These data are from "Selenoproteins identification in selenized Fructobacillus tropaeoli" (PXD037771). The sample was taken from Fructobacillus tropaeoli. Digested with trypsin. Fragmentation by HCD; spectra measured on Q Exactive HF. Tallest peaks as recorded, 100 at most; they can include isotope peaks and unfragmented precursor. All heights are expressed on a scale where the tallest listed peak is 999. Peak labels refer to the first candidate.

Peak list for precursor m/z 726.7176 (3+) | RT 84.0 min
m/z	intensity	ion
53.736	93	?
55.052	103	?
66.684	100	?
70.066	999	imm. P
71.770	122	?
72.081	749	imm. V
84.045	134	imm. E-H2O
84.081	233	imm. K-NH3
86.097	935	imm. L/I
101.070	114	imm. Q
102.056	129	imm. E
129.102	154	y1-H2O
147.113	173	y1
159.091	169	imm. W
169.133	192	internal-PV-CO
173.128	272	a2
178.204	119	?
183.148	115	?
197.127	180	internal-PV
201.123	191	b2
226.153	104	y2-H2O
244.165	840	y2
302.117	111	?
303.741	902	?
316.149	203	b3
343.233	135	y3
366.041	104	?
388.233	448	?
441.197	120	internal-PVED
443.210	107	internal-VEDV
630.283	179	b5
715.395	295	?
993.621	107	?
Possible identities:
1) SLDWQPLPVEDVLDDLVPK - highly likely, 90%
Share of listed intensity explained: 71% | Backbone bonds with an ion: 6 of 18 | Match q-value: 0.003 | Neutral mass: 2177.131 Da | Order taken from the database: S1-L2, W4-Q5, P6-L16